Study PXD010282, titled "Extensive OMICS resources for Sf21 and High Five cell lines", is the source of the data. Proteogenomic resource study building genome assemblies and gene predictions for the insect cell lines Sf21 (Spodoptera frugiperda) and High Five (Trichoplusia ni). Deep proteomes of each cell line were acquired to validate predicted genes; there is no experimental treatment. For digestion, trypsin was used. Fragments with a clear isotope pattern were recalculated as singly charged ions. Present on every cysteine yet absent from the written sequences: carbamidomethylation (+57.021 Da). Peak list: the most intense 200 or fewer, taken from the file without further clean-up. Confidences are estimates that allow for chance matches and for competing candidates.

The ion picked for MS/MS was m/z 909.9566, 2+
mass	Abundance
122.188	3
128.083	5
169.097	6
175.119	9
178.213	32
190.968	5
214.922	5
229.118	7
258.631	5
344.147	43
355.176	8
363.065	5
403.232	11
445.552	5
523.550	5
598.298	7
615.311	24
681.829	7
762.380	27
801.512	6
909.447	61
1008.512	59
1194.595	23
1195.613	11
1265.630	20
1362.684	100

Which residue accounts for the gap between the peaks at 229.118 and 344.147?
Difference 115.029, in line with aspartate (D) (residue mass 115.027).

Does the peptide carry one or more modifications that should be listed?
Negative.

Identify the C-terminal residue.
Arginine, R.

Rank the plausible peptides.
LDDLPAWVFFPDVER [99%]

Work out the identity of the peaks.
y1 175.12, y3 403.23, y5 615.31, y6 762.38, y8 1008.51, y9 1194.60, y10 1265.63, y11 1362.68, b2 229.12, b3 344.15, int PA 169.10, int PAW 355.18

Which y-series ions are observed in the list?
y1, y3, y5, y6, y8, y9, y10 and y11.

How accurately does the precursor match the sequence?
From the calculated m/z, 909.9567, an error of -0.1 ppm follows.

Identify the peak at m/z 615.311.
The m/z 615.311 peak is y5, meaning the last 5 residues (PDVER), charge 1+.

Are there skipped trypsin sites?
No missed sites.